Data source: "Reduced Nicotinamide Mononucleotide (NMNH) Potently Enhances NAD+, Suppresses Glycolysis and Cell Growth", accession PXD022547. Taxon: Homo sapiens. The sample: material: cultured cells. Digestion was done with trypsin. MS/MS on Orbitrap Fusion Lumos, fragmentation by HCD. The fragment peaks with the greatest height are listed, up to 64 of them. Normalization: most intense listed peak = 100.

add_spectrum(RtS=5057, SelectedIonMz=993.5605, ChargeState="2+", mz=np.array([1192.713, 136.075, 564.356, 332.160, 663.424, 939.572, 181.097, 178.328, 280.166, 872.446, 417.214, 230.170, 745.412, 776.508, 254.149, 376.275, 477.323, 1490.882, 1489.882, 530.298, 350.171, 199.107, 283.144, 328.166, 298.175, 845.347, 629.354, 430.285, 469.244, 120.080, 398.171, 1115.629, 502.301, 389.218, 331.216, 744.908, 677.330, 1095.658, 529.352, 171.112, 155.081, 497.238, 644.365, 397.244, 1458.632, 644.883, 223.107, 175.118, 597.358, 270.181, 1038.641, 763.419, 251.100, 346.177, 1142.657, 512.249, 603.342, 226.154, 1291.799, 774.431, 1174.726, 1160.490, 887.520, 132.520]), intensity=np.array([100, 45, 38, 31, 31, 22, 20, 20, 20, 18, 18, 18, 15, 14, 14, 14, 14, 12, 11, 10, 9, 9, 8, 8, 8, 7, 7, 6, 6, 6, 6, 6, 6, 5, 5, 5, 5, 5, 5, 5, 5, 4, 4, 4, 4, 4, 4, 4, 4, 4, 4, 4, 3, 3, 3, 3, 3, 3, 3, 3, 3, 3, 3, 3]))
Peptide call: VSYFPTVPGVYIVSTK[TMT6plex]
Assignment confidence: 0.99
Mods: a TMT 6/10/11-plex tag on K16 | Elemental formula: C93[13C]4H149N18[15N]O25 | Calculated mass: 1985.1077 Da | Precursor mass error: -0.6 ppm | Share of listed intensity explained: 75% | Bond coverage: 11 of 15 | Source protein: Filamin-B (FLNB, O75369) | Protein positions: 2059-2074 | Measured neutral mass: 1985.106 Da | Order taken from the database: V1-Y3, P5-V7
Matched peaks:
1192.713	y9
136.075	Y immonium
564.356	y3
332.160	b3-H2O
663.424	y4
939.572	y6
181.097	internal PT-H2O
280.166	internal PTV-H2O
417.214	internal PGVY
230.170	cleaved tag
776.508	y5
254.149	internal VPG
376.275	y1
477.323	y2
1490.882	y12+i
1489.882	y12
530.298	internal PGVYI
350.171	b3
199.107	internal PT
328.166	internal FPT-H2O
298.175	internal PTV
469.244	a4
120.080	F immonium
398.171	internal SYF
677.330	b6-H2O
1095.658	y8
171.112	internal PT-CO
155.081	internal PG
497.238	b4
223.107	internal SY-CO
1038.641	y7
251.100	internal SY
346.177	internal FPT